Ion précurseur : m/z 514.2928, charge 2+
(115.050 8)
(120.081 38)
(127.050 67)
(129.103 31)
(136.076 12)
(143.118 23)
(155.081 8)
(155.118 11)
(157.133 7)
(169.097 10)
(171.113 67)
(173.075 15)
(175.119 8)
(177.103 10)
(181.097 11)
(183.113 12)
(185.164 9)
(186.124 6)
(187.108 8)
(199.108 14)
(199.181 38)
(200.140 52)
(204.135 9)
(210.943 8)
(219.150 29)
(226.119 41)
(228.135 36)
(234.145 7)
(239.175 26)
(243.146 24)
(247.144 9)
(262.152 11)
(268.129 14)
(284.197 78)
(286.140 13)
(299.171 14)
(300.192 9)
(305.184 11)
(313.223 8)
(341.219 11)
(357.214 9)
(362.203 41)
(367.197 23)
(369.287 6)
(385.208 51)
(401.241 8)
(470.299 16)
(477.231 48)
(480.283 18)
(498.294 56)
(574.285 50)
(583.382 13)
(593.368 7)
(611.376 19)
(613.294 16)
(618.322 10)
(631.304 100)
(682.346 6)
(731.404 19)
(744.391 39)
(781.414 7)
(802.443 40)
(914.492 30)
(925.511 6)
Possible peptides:
1) IGLIGPN(+0.98)GTGK	0.98
Mods: deamidation on N7
Mass error: +0.1 ppm
Explained intensity: 39%
Backbone bonds with an ion: 9 of 10
Protein: Uncharacterized ABC transporter ATP-binding protein YfmR (yfmR, O06476)
Location: 32-42
Neutral mass: 1026.571 Da
Ion assignments: y1-H2O+ (129.10); a2+ (143.12); b2+ (171.11); y2-H2O+ (186.12); y2-NH3+ (187.11); y2+ (204.14); b3+ (284.20); y3+ (305.18); GLIG internal (341.22); y4+ (362.20); y5+ (477.23); y6+ (574.29); y7-H2O+ (613.29); y7+ (631.30); y8+ (744.39); y10+ (914.49)

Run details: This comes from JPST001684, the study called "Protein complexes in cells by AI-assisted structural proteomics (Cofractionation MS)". Organism of origin: Bacillus subtilis subsp. subtilis str. 168. Recorded for this sample: strain: 168. Digestion enzyme: trypsin. For these measurements the instrument was Q Exactive.